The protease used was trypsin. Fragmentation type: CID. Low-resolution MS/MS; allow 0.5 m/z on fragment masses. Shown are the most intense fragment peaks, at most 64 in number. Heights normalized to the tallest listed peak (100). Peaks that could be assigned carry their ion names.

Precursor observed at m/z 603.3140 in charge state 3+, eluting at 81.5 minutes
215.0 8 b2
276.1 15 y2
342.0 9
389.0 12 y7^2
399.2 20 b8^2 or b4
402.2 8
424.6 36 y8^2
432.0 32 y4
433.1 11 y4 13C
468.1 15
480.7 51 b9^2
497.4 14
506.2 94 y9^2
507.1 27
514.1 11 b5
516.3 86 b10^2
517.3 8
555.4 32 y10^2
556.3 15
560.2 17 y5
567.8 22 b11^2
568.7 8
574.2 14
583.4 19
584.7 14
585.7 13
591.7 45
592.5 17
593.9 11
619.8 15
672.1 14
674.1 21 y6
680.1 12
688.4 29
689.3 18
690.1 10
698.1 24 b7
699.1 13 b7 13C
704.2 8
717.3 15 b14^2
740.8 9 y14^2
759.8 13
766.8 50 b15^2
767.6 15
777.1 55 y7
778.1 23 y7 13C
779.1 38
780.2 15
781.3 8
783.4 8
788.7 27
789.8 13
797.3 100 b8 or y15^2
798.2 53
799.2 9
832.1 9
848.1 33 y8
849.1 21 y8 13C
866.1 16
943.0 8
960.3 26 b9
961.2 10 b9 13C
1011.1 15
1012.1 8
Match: LTLADALVYACNQGVEK
Match confidence: near certain, 99%
Mods: none
Calculated mass: 1806.9186 Da
Matched intensity: 59%
Cleavages seen: 12 of 16
Order not fixed by the main ion series: L1-T2, A4-D5, A6-L7, E16-K17